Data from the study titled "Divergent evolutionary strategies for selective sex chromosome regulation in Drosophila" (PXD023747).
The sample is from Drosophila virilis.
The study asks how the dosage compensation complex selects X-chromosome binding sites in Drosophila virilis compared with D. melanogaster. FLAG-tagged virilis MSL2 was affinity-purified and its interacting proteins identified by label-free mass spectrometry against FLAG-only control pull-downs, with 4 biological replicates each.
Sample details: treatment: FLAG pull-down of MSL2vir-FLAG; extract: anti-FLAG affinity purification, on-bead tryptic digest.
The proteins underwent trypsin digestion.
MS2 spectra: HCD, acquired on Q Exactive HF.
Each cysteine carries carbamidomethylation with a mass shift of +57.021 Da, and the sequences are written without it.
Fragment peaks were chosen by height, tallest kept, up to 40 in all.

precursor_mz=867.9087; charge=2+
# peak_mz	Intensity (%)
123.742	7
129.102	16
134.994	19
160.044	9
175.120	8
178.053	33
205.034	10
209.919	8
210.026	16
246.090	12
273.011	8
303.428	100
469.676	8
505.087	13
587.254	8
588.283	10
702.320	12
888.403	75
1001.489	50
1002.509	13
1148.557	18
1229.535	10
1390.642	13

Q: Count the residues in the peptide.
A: 15 residues.

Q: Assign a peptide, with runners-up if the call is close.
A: MGGVNQFIWNNNANR (prob. 0.99)

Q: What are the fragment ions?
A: 175.120 (y1), 588.283 (y5), 702.320 (y6), 888.403 (y7), 1001.489 (y8), 1148.557 (y9), 1390.642 (y11), 246.090 (b3), 587.254 (b6)

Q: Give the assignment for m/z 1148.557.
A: Assignment for m/z 1148.557: y9, i.e. the last 9 residues (FIWNNNANR), charge 1+.

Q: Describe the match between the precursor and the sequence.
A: Calculated m/z: 867.9101; error: -1.6 ppm.

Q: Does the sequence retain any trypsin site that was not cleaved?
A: No.

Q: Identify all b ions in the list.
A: b3 and b6.